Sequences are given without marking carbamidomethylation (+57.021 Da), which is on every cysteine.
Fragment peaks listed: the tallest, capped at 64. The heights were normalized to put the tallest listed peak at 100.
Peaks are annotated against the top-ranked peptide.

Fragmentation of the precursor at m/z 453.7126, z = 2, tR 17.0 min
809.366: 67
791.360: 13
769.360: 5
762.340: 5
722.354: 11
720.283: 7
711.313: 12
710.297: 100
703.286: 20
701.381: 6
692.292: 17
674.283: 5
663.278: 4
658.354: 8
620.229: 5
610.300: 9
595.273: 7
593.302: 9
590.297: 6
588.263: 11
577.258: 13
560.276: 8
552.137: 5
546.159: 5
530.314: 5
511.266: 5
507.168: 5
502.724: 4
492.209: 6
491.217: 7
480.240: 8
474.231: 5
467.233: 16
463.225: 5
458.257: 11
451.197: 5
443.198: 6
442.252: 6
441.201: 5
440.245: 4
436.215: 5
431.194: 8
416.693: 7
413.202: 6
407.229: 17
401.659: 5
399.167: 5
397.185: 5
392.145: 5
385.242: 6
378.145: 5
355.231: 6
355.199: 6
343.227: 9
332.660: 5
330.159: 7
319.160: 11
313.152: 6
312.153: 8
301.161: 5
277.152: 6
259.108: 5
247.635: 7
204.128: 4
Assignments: 710.297 y6, 809.366 y7, 703.286 b6, 692.292 y6-18, 791.360 y7-18, 577.258 y5-18, 588.263 b5, 319.160 y3, 312.153 b3, 595.273 y5, 413.202 a4, 392.145 DEF internal, 441.201 b4, 507.168 DEFD internal
Proposed peptides:
1. PVDEFDGK | 0.99
Chemical formula: C40H59N9O15; Precursor error: -2.7 ppm; Intensity explained: 47%; Protein match: ATP-dependent RNA helicase DDX1 (Ddx1, Q91VR5); Protein's organism: Mus musculus; Cleavage: one end was not made by the enzyme; Order taken from the database: G7-K8

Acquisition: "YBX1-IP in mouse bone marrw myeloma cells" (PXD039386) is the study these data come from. The sample was sourced from Mus musculus. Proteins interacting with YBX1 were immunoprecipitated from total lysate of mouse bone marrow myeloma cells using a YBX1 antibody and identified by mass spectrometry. The sample: material: bone marrow myeloma cells; treatment: immunoprecipitation with anti-YBX1 antibody; extract: YBX1 immunoprecipitate, in-gel trypsin digest. Peptides were produced with trypsin as the protease. Fragmentation: CID; instrument: Q Exactive HF.